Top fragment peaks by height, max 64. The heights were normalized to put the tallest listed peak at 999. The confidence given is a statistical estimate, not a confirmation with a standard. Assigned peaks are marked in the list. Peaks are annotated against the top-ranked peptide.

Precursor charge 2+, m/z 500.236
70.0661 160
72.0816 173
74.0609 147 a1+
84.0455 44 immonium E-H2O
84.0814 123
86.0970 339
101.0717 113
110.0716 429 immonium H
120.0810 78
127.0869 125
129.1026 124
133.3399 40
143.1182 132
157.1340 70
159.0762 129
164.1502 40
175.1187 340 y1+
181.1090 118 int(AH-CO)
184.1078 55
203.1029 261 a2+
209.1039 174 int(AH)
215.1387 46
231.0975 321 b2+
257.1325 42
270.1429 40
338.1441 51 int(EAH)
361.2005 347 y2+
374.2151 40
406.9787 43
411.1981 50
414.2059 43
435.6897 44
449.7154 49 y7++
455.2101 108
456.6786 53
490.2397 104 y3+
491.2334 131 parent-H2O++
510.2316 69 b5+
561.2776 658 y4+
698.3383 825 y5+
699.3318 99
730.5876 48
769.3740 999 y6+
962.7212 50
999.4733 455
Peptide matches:
- TEAHAEWR (99%)
Modifications: none; Theoretical neutral mass: 998.4570 Da; Bonds covered: 7 of 7; Protein: Branched-chain-amino-acid aminotransferase (ilvE, O86428); Location: 296-303; Protein's organism: Pseudomonas aeruginosa

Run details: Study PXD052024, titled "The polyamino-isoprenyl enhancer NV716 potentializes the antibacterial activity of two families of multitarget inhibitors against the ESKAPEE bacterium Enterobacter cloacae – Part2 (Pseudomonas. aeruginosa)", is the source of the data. Sample source (organism): Pseudomonas aeruginosa BWHPSA046. Sample conditions: strain: PAO1; material: total cell lysate; extract: streptavidin enrichment of desthiobiotin-clicked proteins. Enzyme used for proteolysis: trypsin. The measurements were made on Q Exactive Plus. These are deconvoluted peaks, so an ion of higher charge, the precursor included, can appear at its 1+ m/z.